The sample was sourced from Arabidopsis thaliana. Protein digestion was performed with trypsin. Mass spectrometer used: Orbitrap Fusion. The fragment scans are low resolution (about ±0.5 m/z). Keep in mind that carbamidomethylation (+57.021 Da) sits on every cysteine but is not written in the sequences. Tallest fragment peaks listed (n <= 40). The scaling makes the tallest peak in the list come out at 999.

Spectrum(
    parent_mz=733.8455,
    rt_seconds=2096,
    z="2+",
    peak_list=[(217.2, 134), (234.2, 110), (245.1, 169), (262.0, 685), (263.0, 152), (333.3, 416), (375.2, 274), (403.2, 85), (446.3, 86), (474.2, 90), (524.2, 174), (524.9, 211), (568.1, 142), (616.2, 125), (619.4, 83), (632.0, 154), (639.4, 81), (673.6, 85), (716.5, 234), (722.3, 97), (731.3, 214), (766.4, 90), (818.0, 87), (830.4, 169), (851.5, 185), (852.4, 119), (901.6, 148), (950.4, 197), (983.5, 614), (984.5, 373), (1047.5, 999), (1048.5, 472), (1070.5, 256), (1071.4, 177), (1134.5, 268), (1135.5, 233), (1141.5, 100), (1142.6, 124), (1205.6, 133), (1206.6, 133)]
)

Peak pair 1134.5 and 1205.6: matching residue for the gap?
Between the peaks lies a gap of 71.1, matching alanine (A), for which the residue mass is 71.0.

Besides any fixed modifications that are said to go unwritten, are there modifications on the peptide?
Yes, namely oxidation on M8.

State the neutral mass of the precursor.
Using (m/z − 1.00728) × 2, the mass is 1465.676 Da.

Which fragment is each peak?
m/z 234.2: a2
m/z 245.1: b2-NH3
m/z 262.0: b2
m/z 333.3: b3
m/z 403.2: b4-NH3
m/z 446.3: y4
m/z 524.2: y9^2
m/z 616.2: b6
m/z 722.3: y6
m/z 851.5: y7
m/z 852.4: y7+i
m/z 950.4: y8
m/z 1047.5: y9
m/z 1048.5: y9+i
m/z 1134.5: y10
m/z 1135.5: y10+i
m/z 1205.6: y11

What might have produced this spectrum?
FNASPVEM(+15.99)EEVAK
How sure: 0.99

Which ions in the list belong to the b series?
b2, b3 and b6.

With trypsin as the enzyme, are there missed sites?
No missed cleavages.

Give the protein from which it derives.
At4g34412 (At4g34412, Q6NMZ4), residues 109 to 121.

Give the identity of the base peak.
Ion y9 is the peak at m/z 1047.5: the last 9 residues (PVEMEEVAK), charge 1+.